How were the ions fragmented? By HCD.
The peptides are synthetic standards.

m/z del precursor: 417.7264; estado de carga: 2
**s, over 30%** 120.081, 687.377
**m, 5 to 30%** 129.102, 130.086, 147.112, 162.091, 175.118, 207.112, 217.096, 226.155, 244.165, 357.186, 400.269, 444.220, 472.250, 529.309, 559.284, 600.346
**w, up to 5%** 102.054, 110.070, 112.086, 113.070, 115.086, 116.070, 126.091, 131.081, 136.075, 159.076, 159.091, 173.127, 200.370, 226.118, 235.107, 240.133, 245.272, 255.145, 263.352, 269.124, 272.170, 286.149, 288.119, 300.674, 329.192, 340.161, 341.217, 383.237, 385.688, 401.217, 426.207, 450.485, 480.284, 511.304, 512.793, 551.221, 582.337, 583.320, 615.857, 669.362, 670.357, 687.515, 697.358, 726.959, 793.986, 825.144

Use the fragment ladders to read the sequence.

For precursor m/z 417.7264 and charge 2+: neutral mass 833.438 Da.

Start at 19.018 (water plus a proton) and follow the y series from the C-terminus:
y1 147.112: +128.094 = K
y2 244.165: +97.053 = P
y3 400.269: +156.104 = R
y4 529.309: +129.040 = E
y5 600.346: +71.037 = A
y6 687.377: +87.031 = S
MH+ exceeds the last y ion by 147.07, corresponding to F

FSAERPK is the matched peptide, and its calculated mass is 833.440 Da.

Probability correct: 99%
Annotated peaks: immonium E at 102.054; immonium R-NH3 at 112.086; immonium F at 120.081; y1-H2O at 129.102; y1-NH3 at 130.086; internal SA-CO at 131.081; y1 at 147.112; internal SA at 159.076; a2 at 207.112; b2-H2O at 217.096; y2-H2O at 226.155; b2 at 235.107; y2 at 244.165; internal ER at 286.149; internal SAE at 288.119; y5++ at 300.674; internal AER at 357.186; y3-NH3 at 383.237; y3 at 400.269; internal SAER at 444.220; y4-H2O at 511.304; y4 at 529.309; y5-H2O at 582.337; y5-NH3 at 583.320; y5 at 600.346; y6-H2O at 669.362; y6-NH3 at 670.357; y6 at 687.377